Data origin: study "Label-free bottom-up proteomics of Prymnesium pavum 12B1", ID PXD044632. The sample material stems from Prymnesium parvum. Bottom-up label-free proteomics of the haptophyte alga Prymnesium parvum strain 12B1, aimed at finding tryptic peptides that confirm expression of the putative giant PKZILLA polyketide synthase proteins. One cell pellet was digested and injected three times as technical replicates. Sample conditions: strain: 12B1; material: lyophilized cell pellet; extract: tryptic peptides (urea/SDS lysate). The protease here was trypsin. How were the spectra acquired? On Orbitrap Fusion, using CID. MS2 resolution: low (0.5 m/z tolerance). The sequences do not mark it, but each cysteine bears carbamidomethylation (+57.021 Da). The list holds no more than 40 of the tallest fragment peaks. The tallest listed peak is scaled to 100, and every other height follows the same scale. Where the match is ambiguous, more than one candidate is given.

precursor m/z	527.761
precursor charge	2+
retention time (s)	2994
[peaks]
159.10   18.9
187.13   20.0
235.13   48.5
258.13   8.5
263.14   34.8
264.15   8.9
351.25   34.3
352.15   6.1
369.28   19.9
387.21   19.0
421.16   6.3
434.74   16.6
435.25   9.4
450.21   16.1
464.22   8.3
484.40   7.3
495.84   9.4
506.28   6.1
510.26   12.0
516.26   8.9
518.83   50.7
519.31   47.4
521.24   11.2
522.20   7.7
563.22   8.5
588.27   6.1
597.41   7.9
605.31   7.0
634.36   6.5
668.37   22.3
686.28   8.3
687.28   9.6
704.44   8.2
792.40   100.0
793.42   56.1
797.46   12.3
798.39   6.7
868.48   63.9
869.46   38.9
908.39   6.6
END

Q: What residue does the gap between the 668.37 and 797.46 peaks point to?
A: The two peaks differ by 129.09; this matches glutamate (E), residue mass 129.04.

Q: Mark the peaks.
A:
- 351.25: y3 +GM(ox)K
- 450.21: y4 +V
- 521.24: y5 +A
- 668.37: y6 +F
- 797.46: y7 +E
- 868.48: y8 +A
- 434.74: y8^2+
- 484.40: y9^2+ +V
- 187.13: b2 +SV
- 258.13: b3 +A
- 387.21: b4 +E
- 605.31: b6 +FA
- 704.44: b7 +V
- 908.39: b9 +GM(ox)
- 369.28: b4-H2O
- 516.26: b5-H2O
- 588.27: b6-NH3
- 686.28: b7-H2O
- 159.10: a2
- 506.28: a5
- 518.83: precursor-H2O^2+
- 352.15: y3 iso1
- 798.39: y7 iso1
- 869.46: y8 iso1

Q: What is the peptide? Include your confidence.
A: SVAEFAVGM(ox)K, 99%

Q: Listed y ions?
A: y3, y4, y5, y6, y7, y8 and y9.

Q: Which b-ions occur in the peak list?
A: b2, b3, b4, b6, b7 and b9.

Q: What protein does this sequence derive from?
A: TauD/TfdA-like domain-containing protein (AB1Y20_009314, A0AB34K0D8), residues 265 to 274.

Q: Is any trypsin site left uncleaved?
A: There are none.